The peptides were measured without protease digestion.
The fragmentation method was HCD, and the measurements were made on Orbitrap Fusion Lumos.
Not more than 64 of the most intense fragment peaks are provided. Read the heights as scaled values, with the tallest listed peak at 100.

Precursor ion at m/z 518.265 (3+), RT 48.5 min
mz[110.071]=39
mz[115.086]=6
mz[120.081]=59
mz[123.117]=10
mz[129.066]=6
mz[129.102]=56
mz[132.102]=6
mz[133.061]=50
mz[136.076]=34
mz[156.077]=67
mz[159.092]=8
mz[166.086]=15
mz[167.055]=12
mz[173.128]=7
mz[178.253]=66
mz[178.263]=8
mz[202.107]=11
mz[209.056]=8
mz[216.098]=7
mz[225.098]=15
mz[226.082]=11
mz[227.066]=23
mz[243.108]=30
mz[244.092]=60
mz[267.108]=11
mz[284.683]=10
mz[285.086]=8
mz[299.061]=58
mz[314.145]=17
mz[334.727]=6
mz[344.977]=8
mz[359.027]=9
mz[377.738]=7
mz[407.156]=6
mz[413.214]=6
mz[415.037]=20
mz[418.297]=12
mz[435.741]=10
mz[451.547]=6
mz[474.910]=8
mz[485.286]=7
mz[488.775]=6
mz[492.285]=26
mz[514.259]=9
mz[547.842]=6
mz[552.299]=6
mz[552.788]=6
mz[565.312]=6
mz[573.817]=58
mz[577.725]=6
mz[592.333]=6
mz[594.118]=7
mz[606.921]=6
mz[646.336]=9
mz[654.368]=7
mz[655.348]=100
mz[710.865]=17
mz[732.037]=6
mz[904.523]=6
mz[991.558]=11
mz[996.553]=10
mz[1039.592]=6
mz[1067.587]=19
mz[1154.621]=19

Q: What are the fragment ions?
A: 156.08 [y1]; 243.11 [y2]; 314.15 [y3]; 413.21 [y4]; 514.26 [y5]; 435.74 [y8²⁺]; 492.29 [y9²⁺]; 573.82 [y10²⁺]; 655.35 [y11²⁺]; 244.09 [b2]; 407.16 [b3]; 225.10 [y2-H2O]; 646.34 [y11-H2O²⁺]; 710.87 [y12-NH3²⁺]; 226.08 [b2-H2O]; 227.07 [b2-NH3]; 216.10 [a2]; 110.07 [imm H]; 136.08 [imm Y]

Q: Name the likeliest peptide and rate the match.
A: DQYYLRVTTVASH, probability 99%

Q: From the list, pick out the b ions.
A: b2 and b3.

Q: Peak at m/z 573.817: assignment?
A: m/z 573.817 = y10²⁺; the last 10 residues (YLRVTTVASH), charge 2+.